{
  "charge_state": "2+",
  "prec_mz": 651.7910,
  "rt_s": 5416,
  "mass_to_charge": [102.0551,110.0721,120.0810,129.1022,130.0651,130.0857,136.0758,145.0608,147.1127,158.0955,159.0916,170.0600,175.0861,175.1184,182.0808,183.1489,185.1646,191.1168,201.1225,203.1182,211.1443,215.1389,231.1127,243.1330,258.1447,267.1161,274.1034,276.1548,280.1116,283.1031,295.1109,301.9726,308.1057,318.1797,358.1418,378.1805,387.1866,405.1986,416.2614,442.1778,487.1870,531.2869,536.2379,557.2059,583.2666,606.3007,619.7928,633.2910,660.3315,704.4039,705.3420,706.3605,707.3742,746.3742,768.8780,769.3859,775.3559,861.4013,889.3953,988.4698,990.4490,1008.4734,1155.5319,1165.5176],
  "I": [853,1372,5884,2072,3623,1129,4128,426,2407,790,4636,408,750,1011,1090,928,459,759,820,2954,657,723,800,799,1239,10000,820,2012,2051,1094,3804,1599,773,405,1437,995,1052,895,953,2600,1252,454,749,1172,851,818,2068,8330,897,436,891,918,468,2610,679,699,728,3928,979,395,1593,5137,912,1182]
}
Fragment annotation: 147.11 [y(1)], 276.15 [y(2)], 405.20 [y(3)], 536.24 [y(4)], 633.29 [y(5)], 746.37 [y(6)], 861.40 [y(7)], 1008.47 [y(8)], 1155.53 [y(9)], 295.11 [b(2)], 442.18 [b(3)], 557.21 [b(4)], 129.10 [y(1)-H2O], 130.09 [y(1)-NH3], 258.14 [y(2)-H2O], 387.19 [y(3)-H2O], 231.11 [b(2)-CH4SO], 378.18 [b(3)-CH4SO], 267.12 [a(2)], 619.79 [prec-CH4SO++], 183.15 [internal LP-CO], 211.14 [internal LP], 358.14 [internal PME], 487.19 [internal PMEE], 102.06 [imm(E)], 120.08 [imm(F)]
Interpretation: M(ox)FFDLPMEEK [high]
Molecular formula: C59H87N11O18S2
Monoisotopic mass: 1301.5672 Da
Error: +0.2 ppm
Matched intensity: 59%
Backbone bonds with an ion: 9 of 9
Observed mass: 1301.567 Da

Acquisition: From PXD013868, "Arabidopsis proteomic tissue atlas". Sample species: Arabidopsis thaliana. Sample conditions: strain: Columbia-0; genotype: wild type. The proteins were cleaved with trypsin. Tandem mass spectra were obtained on Q Exactive HF by means of HCD fragmentation.